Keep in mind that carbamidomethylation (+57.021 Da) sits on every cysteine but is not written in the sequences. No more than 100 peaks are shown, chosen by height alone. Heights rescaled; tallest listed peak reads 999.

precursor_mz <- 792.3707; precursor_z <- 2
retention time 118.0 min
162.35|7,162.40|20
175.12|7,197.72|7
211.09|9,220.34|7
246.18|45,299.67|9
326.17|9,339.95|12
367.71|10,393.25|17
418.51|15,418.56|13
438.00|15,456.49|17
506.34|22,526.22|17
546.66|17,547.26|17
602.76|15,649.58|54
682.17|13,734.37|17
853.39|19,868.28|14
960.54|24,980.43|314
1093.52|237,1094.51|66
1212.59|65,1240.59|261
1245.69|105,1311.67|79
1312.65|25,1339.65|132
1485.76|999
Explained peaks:
y2: 246.18
PEV internal: 326.17
y3: 393.25
y4: 506.34
b4-H3PO4: 526.22
b9-H3PO4(2+): 547.26
y8: 960.54
b8-H3PO4: 980.43
b9-H3PO4: 1093.52
b10-H3PO4: 1240.59
y10: 1245.69
b11-H3PO4: 1339.65
Proposed peptide: [Acetyl]-S[Phospho]EERPEVELFVK [confident, 99%]
Theoretical neutral mass: 1582.7280 Da
Explained intensity: 44%
Protein match: Chloride intracellular channel protein (LOC113068365, A0A6P6MKF7)
Residues: 2-13
Measured neutral mass: 1582.727 Da

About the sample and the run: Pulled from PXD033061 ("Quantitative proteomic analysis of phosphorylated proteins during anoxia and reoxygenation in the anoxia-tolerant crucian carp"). This sample is of Carassius carassius origin. The protease used was trypsin. What were the spectra measured on? Q Exactive.